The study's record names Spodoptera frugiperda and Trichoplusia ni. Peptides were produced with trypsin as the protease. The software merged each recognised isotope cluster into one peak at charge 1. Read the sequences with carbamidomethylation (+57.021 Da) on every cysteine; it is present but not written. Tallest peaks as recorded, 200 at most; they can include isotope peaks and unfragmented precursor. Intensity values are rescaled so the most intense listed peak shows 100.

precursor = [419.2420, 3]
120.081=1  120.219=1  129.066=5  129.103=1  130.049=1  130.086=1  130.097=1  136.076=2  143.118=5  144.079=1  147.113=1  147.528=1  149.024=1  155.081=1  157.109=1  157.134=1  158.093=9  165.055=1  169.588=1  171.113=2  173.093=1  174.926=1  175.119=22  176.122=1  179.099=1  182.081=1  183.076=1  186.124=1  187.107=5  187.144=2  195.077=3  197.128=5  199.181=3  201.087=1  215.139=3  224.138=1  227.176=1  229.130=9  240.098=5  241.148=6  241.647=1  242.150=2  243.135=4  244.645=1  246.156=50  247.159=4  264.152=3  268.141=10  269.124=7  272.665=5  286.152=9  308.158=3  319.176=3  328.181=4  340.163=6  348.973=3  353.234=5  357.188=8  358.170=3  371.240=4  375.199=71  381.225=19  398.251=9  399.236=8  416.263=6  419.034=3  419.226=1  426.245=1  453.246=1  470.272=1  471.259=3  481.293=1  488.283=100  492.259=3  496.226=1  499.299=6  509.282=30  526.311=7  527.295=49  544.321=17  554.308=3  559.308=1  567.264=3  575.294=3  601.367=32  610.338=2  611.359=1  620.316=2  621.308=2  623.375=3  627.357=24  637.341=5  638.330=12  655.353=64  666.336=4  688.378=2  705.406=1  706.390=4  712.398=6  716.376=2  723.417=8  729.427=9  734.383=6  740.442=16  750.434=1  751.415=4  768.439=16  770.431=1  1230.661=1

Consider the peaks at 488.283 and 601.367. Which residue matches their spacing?
The residue matching the gap of 113.084 is leucine or isoleucine (L/I), residue mass 113.084.

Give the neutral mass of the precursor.
The expression (m/z − 1.00728) × 3 evaluates to 1254.704 Da.

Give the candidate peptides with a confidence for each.
ERIQQLIEAR
ID confidence: very strong, 99%
Other candidates: none

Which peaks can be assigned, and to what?
157.109 y(1)-H2O, 158.093 y(1)-NH3, 173.093 int(EA-CO), 175.119 y(1), 176.122 y(1) M+1, 179.099 y(3)-H2O 2+, 183.076 int(EA-H2O), 199.181 int(LI-CO), 201.087 int(EA), 215.139 int(IE-CO), 227.176 int(LI), 229.130 y(2)-NH3, 242.150 int(IQ), 243.135 int(IE), 244.645 y(4) 2+, 246.156 y(2), 247.159 y(2) M+1, 264.152 b(4) 2+, 268.141 b(2)-H2O, 269.124 b(2)-NH3, 286.152 b(2), 319.176 b(5)-H2O 2+, 328.181 b(5) 2+, 357.188 y(3)-H2O, 358.170 y(3)-NH3, 371.240 a(3), 375.199 y(3), 381.225 b(3)-H2O, 398.251 int(RIQ), 399.236 b(3), 470.272 y(4)-H2O, 471.259 y(4)-NH3, 488.283 y(4), 499.299 a(4), 509.282 b(4)-H2O, 526.311 int(RIQQ), 527.295 b(4), 601.367 y(5), 627.357 a(5), 637.341 b(5)-H2O, 638.330 b(5)-NH3, 655.353 b(5), 712.398 y(6)-NH3, 729.427 y(6), 740.442 a(6), 750.434 b(6)-H2O, 751.415 b(6)-NH3, 768.439 b(6)

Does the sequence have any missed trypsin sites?
1 missed: after R2.

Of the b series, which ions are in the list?
b2, b3, b4, b5 and b6.